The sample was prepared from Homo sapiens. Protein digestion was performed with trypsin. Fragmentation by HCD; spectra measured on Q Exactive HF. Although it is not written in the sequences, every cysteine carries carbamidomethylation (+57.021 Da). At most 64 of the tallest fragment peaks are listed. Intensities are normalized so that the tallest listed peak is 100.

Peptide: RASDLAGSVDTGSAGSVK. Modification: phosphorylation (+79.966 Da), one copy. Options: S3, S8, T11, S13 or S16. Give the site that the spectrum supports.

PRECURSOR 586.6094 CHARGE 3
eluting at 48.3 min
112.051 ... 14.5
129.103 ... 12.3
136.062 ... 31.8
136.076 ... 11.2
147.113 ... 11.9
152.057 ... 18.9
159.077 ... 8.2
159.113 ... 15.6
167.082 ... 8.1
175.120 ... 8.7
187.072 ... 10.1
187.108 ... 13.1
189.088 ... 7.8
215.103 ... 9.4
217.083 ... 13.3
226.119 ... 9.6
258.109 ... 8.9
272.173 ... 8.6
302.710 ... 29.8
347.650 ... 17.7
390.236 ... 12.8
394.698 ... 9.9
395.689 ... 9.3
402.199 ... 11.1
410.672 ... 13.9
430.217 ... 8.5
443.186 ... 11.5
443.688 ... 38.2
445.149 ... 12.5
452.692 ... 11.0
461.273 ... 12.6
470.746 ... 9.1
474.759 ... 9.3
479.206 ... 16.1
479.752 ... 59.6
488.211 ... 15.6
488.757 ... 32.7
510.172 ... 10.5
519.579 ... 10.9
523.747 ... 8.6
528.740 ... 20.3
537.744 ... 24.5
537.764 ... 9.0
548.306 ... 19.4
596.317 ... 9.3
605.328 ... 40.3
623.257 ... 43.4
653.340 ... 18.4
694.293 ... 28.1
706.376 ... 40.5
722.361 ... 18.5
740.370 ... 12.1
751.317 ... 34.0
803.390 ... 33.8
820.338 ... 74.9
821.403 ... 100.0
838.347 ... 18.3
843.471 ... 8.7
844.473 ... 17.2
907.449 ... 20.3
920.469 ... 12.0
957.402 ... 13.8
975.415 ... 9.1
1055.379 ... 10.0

S3 bears the modification, and the peptide is RAS(ph)DLAGSVDTGSAGSVK. The site that agrees with b5 at 623.257, b6 at 694.293 and b7 at 751.317 is S3 and not S8. A fit to b5 at 623.257, y8 at 706.376 and y9 at 821.403 is obtained with S3 and not with T11. Looking at b5 at 623.257, y8 at 706.376 and y9 at 821.403, the match is with S3, not with S13.

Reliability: 99%
Annotation: y9 (821.403) | b8-H2O (820.338) | b5 (623.257) | y8 (706.376) | y7 (605.328) | b7 (751.317) | y9-H2O (803.390) | b6 (694.293) | y6 (548.306) | b7-H3PO4 (653.340) | b8 (838.347) | b6²⁺ (347.650) | b8-H2O²⁺ (410.672) | internal-DT (217.083) | y4-NH3²⁺ (187.108) | y4 (390.236) | y5 (461.273) | y1-H2O (129.103) | b8-H3PO4 (740.370) | y10 (920.469) | y1 (147.113) | y9-H2O²⁺ (402.199) | b4 (510.172) | internal-VD (215.103) | b6-H3PO4 (596.317) | internal-TG (159.077) | internal-DT-CO (189.088)